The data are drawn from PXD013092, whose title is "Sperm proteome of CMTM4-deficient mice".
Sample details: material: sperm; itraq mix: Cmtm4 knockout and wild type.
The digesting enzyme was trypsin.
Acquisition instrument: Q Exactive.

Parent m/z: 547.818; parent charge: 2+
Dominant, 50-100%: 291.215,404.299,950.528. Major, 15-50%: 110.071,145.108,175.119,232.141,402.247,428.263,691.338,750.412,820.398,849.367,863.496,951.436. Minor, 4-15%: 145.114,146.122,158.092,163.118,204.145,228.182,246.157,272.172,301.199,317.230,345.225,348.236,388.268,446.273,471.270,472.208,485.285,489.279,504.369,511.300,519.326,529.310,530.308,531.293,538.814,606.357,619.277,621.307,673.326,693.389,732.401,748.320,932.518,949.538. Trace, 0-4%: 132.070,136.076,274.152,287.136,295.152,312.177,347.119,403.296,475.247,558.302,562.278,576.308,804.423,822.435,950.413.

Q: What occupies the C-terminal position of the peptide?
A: That is lysine (K).

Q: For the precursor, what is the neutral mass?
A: Evaluating 2 × (m/z − 1.00728) gives 1093.621 Da.

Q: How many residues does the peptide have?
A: The peptide has 8 residues.

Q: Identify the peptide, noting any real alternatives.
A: [+144.1021]-SLGSSDLK[+144.1021]
Confidence in the match: 99%

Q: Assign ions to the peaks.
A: tag ion = 145.11 | a1+ = 204.15 | b1+ = 232.14 | y1+ = 291.22 | a2+ = 317.23 | b2+ = 345.23 | internal GSSD = 347.12 | b3+ = 402.25 | y2+ = 404.30 | b4-H2O+ = 471.27 | b4+ = 489.28 | y3+ = 519.33 | precursor-H2O++ = 538.81 | b5-H2O+ = 558.30 | b5+ = 576.31 | y4+ = 606.36 | b6-H2O+ = 673.33 | b6+ = 691.34 | y5+ = 693.39 | y6-H2O+ = 732.40 | y6+ = 750.41 | b7+ = 804.42 | y7+ = 863.50

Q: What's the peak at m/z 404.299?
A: That peak, m/z 404.299, is y2+: the last 2 residues (LK), charge 1+.

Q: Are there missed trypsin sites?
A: Zero missed sites.